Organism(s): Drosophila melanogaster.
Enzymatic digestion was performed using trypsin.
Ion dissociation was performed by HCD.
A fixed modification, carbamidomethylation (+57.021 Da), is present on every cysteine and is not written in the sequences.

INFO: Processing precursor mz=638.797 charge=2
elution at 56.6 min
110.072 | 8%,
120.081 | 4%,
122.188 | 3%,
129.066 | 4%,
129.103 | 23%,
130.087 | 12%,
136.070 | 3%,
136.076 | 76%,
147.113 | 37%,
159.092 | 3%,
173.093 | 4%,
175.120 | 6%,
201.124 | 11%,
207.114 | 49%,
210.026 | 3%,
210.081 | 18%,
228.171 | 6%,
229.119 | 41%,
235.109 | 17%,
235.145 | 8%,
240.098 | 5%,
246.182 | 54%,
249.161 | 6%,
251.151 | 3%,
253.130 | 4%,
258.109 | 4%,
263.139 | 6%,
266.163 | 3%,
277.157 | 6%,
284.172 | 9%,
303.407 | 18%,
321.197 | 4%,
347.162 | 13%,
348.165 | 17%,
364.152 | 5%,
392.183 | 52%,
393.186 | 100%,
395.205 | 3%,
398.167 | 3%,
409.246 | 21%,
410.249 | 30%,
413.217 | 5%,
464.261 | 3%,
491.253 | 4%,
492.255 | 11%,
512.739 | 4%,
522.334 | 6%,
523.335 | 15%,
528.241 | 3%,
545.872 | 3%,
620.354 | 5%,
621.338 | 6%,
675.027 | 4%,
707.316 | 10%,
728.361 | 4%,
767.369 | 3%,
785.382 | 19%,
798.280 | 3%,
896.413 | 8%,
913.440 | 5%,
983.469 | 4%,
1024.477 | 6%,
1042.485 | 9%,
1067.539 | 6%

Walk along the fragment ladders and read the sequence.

The precursor ion at m/z 638.797 carries charge 2+, so its neutral mass is 1275.579 Da.

For the y series, read from the C-terminus and start from water plus a proton (19.018):
y1 147.113: +128.095 = K
y2 284.172: +137.059 = H
y3 413.217: +129.045 = E
y4 528.241: +115.024 = D
y6 728.361: +200.120 = a gap that fits L/I + S, or T + V (order open)
y7 785.382: +57.021 = G
y8 913.440: +128.058 = Q
y9 1042.485: +129.045 = E
Step from the final y ion to the whole peptide (MH+): 234.10 = a gap that fits A + Y, or F + S, or H + P (order open)

b ions read from the N-terminal end; the starting point is a proton (1.007):
b2 235.109: +234.102 = a gap that fits A + Y, or F + S, or H + P (order open)
b3 364.152: +129.043 = E

These singly charged ions give only part of the sequence: {234.102}EQG{200.120}DEHK.

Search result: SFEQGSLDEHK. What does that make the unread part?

234.102: SF, 234.100 by calculation
200.120: SL, 200.116 by calculation
The peptide's calculated mass is 1275.573 Da.

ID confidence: high, 99%
Peak annotations:
147.113 y1
284.172 y2
413.217 y3
528.241 y4
728.361 y6
785.382 y7
913.440 y8
1042.485 y9
235.109 b2
364.152 b3
129.103 y1-H2O
130.087 y1-NH3
266.163 y2-H2O
395.205 y3-H2O
767.369 y7-H2O
896.413 y8-NH3
1024.477 y9-H2O
512.739 y9-H2O²⁺
207.114 a2
110.072 immonium H
120.081 immonium F